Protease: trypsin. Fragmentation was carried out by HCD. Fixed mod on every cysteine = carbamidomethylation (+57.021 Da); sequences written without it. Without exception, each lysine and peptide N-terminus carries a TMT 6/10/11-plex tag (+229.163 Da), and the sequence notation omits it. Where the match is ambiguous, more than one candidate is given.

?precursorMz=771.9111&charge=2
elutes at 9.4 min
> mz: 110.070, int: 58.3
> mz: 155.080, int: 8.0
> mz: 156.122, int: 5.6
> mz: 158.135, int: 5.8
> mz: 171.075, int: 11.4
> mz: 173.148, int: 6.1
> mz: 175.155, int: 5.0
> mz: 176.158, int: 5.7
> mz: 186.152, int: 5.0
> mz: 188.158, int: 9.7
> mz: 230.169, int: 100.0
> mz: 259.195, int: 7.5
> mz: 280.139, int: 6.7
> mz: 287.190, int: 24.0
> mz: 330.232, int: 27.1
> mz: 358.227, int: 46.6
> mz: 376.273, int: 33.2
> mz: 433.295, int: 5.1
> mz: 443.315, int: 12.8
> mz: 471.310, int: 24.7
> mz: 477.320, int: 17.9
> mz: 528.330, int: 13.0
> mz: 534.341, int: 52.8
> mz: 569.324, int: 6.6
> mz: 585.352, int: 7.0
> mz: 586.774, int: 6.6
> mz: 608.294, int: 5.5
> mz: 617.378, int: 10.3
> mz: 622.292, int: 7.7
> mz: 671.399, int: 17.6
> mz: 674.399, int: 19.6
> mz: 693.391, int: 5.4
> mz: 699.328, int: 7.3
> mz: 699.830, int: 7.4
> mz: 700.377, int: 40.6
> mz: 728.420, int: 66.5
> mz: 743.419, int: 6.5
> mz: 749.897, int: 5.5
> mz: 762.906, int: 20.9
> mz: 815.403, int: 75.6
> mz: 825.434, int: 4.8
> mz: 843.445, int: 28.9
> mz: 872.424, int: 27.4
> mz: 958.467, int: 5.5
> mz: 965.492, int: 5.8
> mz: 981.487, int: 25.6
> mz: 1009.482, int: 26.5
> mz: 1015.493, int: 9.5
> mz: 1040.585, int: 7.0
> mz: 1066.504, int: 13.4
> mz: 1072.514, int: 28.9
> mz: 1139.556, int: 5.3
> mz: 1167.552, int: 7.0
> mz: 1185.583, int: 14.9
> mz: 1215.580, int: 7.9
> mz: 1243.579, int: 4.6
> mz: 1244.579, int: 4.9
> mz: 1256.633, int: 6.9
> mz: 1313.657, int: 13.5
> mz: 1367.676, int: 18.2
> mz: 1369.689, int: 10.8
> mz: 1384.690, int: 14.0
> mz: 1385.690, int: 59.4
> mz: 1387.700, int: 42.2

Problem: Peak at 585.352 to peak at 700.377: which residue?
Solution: With a residue mass of 115.027, aspartate (D) matches the gap of 115.025.

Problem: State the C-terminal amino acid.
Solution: K, that is, lysine.

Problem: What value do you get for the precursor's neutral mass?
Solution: Neutral mass: 1541.808 Da; formula: (m/z − 1.00728) × 2.

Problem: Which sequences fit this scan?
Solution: GALGGDDGHGTK
Confidence in the match: very high

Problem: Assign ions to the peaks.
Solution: 376.273 = y1 | 477.320 = y2 | 534.341 = y3 | 671.399 = y4 | 728.420 = y5 | 843.445 = y6 | 958.467 = y7 | 1015.493 = y8 | 1072.514 = y9 | 1256.633 = y11 | 287.190 = b1 | 358.227 = b2 | 471.310 = b3 | 528.330 = b4 | 585.352 = b5 | 700.377 = b6 | 815.403 = b7 | 872.424 = b8 | 1009.482 = b9 | 1066.504 = b10 | 1167.552 = b11 | 825.434 = y6-H2O | 259.195 = a1 | 330.232 = a2 | 443.315 = a3 | 981.487 = a9 | 1139.556 = a11 | 762.906 = precursor-H2O(2+) | 110.070 = Imm-H | 230.169 = whole tag

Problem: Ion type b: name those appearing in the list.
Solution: b1, b2, b3, b4, b5, b6, b7, b8, b9, b10 and b11.

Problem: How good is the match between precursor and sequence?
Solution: The expected m/z is 771.9175, making the error -8.2 ppm.

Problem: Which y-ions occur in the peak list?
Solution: y1, y2, y3, y4, y5, y6, y7, y8, y9 and y11.